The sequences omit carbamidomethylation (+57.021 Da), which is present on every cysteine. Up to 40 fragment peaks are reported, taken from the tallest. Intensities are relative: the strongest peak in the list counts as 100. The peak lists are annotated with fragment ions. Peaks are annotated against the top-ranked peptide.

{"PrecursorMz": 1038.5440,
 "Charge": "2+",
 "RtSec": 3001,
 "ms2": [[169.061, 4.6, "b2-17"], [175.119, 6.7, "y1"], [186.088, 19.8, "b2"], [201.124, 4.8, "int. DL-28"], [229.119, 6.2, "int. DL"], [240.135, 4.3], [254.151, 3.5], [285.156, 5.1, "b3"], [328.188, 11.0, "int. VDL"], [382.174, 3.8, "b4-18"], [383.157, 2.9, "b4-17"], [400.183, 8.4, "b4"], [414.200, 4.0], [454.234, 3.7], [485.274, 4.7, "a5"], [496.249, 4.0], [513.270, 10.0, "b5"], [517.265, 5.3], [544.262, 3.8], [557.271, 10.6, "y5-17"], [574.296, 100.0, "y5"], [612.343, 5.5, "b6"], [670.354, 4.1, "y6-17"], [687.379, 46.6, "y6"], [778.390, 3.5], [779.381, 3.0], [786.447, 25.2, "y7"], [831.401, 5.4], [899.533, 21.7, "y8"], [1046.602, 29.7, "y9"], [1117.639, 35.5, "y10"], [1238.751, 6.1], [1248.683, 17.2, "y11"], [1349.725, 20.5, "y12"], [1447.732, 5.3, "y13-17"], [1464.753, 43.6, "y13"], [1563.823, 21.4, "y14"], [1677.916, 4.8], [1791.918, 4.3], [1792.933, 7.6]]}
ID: GQVDLVDTMAFLVIPNSTR (99%)
Modifications: none; Elemental formula: C91H150N24O29S; Precursor mass error: +0.6 ppm; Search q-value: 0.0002; Order not fixed by the main ion series: G1-Q2, P15-T18

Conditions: Sample organism: Sus scrofa domesticus. Protease used: trypsin. Instrument and fragmentation method: Q Exactive HF, HCD.